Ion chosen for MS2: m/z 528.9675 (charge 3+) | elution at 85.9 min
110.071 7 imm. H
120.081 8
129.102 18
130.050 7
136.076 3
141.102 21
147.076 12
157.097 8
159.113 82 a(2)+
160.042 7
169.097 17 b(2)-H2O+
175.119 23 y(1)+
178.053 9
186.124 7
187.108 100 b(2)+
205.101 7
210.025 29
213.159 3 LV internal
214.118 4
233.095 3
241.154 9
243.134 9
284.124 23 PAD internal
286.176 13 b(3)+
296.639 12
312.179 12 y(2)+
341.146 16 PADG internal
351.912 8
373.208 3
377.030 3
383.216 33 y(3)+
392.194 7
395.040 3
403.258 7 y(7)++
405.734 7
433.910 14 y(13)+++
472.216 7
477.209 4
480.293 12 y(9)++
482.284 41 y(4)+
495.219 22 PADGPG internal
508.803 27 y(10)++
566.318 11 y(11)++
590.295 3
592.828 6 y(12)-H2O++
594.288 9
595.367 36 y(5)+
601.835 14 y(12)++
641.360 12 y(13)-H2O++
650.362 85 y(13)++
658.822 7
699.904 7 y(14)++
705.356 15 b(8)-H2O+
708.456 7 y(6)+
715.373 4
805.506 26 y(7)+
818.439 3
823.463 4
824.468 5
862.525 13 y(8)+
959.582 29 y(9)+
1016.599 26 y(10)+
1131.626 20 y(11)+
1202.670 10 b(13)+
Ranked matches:
1) SVVPADGPGPLLVAHR: 0.99
Theoretical neutral mass: 1583.8784 Da
Error: +1.4 ppm
Bonds covered: 14 of 15
Protein match: GP-PDE domain-containing protein (PA4792, Q9HV16)
Location: 22-37
Observed mass: 1583.881 Da

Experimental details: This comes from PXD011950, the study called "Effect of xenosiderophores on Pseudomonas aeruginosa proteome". Sample species: Pseudomonas aeruginosa PAO1. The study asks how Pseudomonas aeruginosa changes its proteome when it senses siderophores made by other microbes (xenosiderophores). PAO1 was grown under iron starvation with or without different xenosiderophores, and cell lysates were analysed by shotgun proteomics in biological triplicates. Sample details: strain: PAO1; material: cell lysate; medium: iron-starvation medium. The proteins were cleaved with trypsin. The instrument used was Q Exactive.